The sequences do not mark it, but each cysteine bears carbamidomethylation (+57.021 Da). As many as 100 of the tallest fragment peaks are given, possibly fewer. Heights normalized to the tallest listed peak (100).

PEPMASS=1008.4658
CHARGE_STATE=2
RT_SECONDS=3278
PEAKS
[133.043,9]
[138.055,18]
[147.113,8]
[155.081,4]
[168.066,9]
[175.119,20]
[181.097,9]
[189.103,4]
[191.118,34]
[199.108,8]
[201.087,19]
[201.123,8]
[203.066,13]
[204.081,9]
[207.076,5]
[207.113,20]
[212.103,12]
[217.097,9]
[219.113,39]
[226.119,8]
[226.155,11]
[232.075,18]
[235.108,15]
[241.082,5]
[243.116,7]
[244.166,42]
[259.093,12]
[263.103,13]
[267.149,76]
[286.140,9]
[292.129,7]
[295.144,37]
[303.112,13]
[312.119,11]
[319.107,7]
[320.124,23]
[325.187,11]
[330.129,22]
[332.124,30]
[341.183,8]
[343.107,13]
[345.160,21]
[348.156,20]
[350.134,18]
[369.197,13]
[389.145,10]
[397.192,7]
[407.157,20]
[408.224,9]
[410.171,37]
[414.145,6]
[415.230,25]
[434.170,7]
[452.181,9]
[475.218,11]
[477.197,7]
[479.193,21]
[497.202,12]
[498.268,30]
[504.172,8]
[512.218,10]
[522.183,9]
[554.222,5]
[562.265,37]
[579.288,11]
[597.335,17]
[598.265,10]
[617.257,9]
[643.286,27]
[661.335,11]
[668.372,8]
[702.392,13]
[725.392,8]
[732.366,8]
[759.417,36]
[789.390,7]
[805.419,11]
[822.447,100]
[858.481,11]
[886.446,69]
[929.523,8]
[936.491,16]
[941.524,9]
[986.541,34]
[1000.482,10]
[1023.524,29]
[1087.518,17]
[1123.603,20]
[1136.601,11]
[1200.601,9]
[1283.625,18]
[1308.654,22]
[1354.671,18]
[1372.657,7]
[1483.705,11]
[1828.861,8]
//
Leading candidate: FFDSFGDLSNPGAVM[Oxidation]GNPK
Confidence: 99%
Calculated mass: 2014.9095 Da
Precursor mass error: +3.8 ppm
Explained intensity: 51%
Bond coverage: 15 of 18
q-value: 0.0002
Source protein: Hemoglobin subunit beta (HBB, P02062)
Residues: 41-59
Measured neutral mass: 2014.917 Da
Residues whose order the peaks leave open: G6-D7, G16-N17
Identified fragments: y1 (147.113) | y2 (244.166) | y4 (415.230) | y5 (562.265) | y6 (661.335) | y7 (732.366) | y8 (789.390) | y9 (886.446) | y10 (1000.482) | y11 (1087.518) | y12 (1200.601) | y14 (1372.657) | b2 (295.144) | b3 (410.171) | b4 (497.202) | y2-18 (226.155) | y3-17 (341.183) | y5-64 (498.268) | y6-64 (597.335) | y7-64 (668.372) | y8-64 (725.392) | y9-64 (822.447) | y10-64 (936.491) | y11-64 (1023.524) | y12-64 (1136.601) | y14-64 (1308.654) | b4-18 (479.193) | a2 (267.149) | internal PGA (226.119) | internal GDL (286.140) | internal SFG (292.129) | internal M[Oxidation]GN (319.107) | internal FGD (320.124) | internal PGAV (325.187) | internal FDS-18 (332.124) | internal FDS (350.134) | internal DSFG (407.157)

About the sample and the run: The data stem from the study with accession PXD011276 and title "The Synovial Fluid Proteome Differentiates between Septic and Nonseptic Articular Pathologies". The sample analysed here came from Equus caballus. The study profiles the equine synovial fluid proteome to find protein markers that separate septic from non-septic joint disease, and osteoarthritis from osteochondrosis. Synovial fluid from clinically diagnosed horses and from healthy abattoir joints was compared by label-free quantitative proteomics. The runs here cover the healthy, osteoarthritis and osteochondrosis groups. Protein digestion was performed with trypsin. What were the spectra measured on? Q Exactive.